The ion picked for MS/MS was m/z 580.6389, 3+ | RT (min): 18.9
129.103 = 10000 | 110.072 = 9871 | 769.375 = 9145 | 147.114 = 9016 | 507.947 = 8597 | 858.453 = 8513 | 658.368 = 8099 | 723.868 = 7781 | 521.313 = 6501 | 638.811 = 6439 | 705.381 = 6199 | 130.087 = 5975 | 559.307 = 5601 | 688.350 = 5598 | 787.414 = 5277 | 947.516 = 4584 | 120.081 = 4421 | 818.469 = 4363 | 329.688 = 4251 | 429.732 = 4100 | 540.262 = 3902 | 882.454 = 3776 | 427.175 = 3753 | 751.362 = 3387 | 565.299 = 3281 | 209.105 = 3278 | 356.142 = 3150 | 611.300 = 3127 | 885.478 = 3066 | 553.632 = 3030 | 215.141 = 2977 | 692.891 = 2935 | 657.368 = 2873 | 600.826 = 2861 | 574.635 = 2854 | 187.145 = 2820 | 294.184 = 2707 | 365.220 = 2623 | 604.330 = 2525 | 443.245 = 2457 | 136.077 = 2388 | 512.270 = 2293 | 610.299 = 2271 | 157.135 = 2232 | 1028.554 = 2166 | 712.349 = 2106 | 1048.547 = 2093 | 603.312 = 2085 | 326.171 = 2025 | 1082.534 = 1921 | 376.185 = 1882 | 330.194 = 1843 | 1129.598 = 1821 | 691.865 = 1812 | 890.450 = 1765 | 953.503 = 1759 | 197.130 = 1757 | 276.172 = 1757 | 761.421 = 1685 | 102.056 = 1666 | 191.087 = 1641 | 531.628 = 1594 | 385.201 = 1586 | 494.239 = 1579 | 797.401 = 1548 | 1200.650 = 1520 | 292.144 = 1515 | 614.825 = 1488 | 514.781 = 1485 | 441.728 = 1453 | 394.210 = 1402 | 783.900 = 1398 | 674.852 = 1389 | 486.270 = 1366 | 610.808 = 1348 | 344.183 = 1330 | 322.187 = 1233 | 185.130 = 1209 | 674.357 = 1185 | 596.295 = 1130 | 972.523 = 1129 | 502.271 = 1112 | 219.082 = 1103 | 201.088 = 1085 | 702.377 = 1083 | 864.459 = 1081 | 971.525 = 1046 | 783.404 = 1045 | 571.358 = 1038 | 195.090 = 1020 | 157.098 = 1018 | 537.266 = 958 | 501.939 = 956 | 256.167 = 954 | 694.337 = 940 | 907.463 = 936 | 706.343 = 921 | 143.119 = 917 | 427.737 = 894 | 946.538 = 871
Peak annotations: 102.056 = Imm-E, 110.072 = Imm-H, 120.081 = Imm-F, 129.103 = y1-H2O, 130.087 = y1-NH3, 147.114 = y1, 157.098 = GV internal, 157.135 = AI-CO internal, 185.130 = AI internal, 191.087 = a2, 195.090 = HG internal, 201.088 = AE internal, 209.105 = AH internal, 219.082 = b2, 256.167 = AIA internal, 276.172 = y2-H2O, 292.144 = b3-CH4SO, 294.184 = y2, 322.187 = HAI internal, 329.688 = y6^2+, 356.142 = b3, 365.220 = y3, 376.185 = b8-H2O^2+, 385.201 = y7-H2O^2+, 394.210 = y7^2+, 427.175 = b4, 429.732 = y8^2+, 441.728 = b9^2+, 486.270 = y9^2+, 507.947 = y15^3+, 512.270 = a5, 514.781 = y10^2+, 521.313 = y5, 531.628 = y16^3+, 540.262 = b5, 559.307 = prec-CH4SO^3+, 565.299 = y11^2+, 574.635 = prec-H2O^3+, 600.826 = y12^2+, 610.299 = b12^2+, 611.300 = b6, 638.811 = b13^2+, 657.368 = y13^2+, 658.368 = y6, 688.350 = b14^2+, 692.891 = y14^2+, 694.337 = b7-H2O, 712.349 = b7, 723.868 = b15^2+, 751.362 = b8-H2O, 761.421 = y15^2+, 769.375 = b8, 787.414 = y7, 797.401 = b16^2+, 858.453 = y8, 864.459 = b9-H2O, 882.454 = b9, 953.503 = b10, 971.525 = y9, 972.523 = y9 iso1, 1028.554 = y10, 1082.534 = b11, 1129.598 = y11, 1200.650 = y12
Best candidate: M(ox)AHAIATGLAEHGVAFK
Confidence in the match: very strong, 99%
Modifications: oxidation on M1
Calculated monoisotopic mass: 1738.8825 Da
Precursor error: +7.1 ppm
Explained intensity: 76%
Bonds covered: 16 of 16
Source protein: MBL fold metallo-hydrolase (C3Y92_04040, A0A4P6HJ40)
Location: 269-285
Measured neutral mass: 1738.895 Da
Residues whose order the peaks leave open: none

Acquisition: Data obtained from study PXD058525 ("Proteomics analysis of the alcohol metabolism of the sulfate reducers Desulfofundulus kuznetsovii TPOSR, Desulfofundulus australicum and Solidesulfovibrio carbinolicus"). Recorded for this sample: material: cells; genotype: wild type; treatment: electron donor: ethanol; dose: 20 mM; medium: sulfate basal medium with cobalt and vitamin B12; time: mid-exponential phase. Proteins were subjected to digestion with trypsin. Fragmentation by HCD; spectra measured on Orbitrap Exploris 480.